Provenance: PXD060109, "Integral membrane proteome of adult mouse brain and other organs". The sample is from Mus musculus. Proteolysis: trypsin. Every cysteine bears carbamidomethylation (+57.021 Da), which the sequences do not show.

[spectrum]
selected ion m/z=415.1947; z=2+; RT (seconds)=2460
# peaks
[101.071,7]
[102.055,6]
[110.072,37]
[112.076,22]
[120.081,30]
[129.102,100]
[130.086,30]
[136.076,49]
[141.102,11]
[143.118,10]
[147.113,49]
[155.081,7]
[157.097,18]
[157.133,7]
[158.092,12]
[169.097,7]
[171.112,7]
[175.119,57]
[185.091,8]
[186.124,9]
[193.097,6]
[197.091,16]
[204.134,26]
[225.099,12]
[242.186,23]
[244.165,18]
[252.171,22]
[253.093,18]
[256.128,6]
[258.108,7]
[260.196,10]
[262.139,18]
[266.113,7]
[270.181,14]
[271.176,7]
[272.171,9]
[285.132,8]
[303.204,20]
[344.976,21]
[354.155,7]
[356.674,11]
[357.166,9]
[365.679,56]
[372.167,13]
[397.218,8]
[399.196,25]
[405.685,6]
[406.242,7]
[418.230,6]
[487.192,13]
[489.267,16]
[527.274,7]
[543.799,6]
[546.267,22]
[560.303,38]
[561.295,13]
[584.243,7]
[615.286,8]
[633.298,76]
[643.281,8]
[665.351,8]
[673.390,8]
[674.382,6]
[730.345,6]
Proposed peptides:
* (fo)-APSFHDK (85%)
* another sequence or form (15%)
PTMs: formylation on the N-terminus
Elemental formula: C37H52N10O12
Precursor error: -2.1 ppm
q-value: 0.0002
Protein match: Cytochrome c oxidase subunit 7B, mitochondrial (Cox7b, P56393)
Measured neutral mass: 828.375 Da
Residues the ladder does not order: none
Identified fragments: 147.113 (y1), 262.139 (y2), 399.196 (y3), 546.267 (y4), 633.298 (y5), 730.345 (y6), 365.679 (y6(2+)), 197.091 (b2), 129.102 (y1-18), 130.086 (y1-17), 615.286 (y5-18), 356.674 (y6-18(2+)), 357.166 (y6-17(2+)), 266.113 (b3-18), 169.097 (a2), 256.128 (a3), 354.155 (int. SFH-18), 372.167 (int. SFH), 487.192 (int. SFHD), 584.243 (int. PSFHD), 110.072 (immonium H), 120.081 (immonium F)